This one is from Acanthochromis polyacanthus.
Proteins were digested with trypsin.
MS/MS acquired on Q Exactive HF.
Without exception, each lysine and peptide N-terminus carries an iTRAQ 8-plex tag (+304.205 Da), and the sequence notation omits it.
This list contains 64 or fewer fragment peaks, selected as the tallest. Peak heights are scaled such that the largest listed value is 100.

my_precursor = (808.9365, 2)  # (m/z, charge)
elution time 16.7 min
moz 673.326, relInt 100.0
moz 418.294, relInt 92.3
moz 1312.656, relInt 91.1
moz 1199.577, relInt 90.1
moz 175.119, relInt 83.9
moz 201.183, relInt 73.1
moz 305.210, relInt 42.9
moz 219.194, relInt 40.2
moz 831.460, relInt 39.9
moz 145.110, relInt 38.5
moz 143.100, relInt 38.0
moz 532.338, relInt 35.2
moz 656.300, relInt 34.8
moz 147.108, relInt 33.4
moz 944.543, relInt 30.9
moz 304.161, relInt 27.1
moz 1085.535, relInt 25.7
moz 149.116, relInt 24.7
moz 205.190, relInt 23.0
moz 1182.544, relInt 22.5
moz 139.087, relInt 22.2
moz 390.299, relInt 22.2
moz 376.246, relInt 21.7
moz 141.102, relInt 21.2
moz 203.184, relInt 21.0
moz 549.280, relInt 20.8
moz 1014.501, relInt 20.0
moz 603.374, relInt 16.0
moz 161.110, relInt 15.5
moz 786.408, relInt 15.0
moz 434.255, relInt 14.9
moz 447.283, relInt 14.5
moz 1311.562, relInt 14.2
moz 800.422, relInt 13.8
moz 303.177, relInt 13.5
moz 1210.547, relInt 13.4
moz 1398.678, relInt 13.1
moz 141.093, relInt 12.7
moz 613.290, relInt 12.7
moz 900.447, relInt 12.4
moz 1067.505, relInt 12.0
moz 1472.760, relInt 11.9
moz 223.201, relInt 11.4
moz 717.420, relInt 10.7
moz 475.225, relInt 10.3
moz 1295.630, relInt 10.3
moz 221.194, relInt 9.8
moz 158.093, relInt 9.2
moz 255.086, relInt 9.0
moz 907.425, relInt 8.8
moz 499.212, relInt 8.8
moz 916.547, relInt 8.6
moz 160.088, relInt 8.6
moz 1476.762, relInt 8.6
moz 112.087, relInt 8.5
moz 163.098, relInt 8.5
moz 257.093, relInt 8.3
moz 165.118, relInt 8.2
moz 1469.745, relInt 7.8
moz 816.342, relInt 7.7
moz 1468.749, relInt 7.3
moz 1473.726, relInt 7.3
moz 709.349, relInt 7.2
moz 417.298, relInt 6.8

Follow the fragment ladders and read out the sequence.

Precursor m/z 808.9365, charge 2+, neutral mass 1615.858 Da.

y series | from C-terminus | start H2O + H+ (19.018):
y1 175.119: +156.101 = R
y2 304.161: +129.042 = E
y4 475.225: +171.064 = a gap that could be G + N
y6 673.326: +198.101 = a gap that could be P + T
y7 786.408: +113.082 = L/I
y8 900.447: +114.039 = N
y9 1014.501: +114.054 = N
y10 1085.535: +71.034 = A
y11 1199.577: +114.042 = N
End of the y ladder to MH+: 417.29 = L/I with the terminal +304.21

b ions, from the N-terminus, starting at a proton (1.007):
b1 418.294: +417.287 = L/I with the terminal +304.21
b2 532.338: +114.044 = N
b3 603.374: +71.036 = A
b4 717.420: +114.046 = N
b5 831.460: +114.040 = N
b6 944.543: +113.083 = L/I

What the steps support is LNANNL(198.101 Da)(171.064 Da)ER; they leave the rest open. Read L as L or I.

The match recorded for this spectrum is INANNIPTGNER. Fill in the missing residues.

Gap 198.101 -> PT (198.100)
Gap 171.064 -> GN (171.064)
Its calculated mass is 1615.858 Da, and the precursor gives 1615.858.

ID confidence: 99%
What each peak is: 175.119 = y1 +R; 304.161 = y2 +E; 475.225 = y4 +GN; 673.326 = y6 +PT; 786.408 = y7 +I; 900.447 = y8 +N; 1014.501 = y9 +N; 1085.535 = y10 +A; 1199.577 = y11 +N; 418.294 = b1 +I; 532.338 = b2 +N; 603.374 = b3 +A; 717.420 = b4 +N; 831.460 = b5 +N; 944.543 = b6 +I; 158.093 = y1-NH3; 656.300 = y6-NH3; 1182.544 = y11-NH3; 390.299 = a1; 916.547 = a6; 800.422 = p-NH3(2+); 499.212 = PTGNE internal; 112.087 = imm(R-NH3); 305.210 = cleaved tag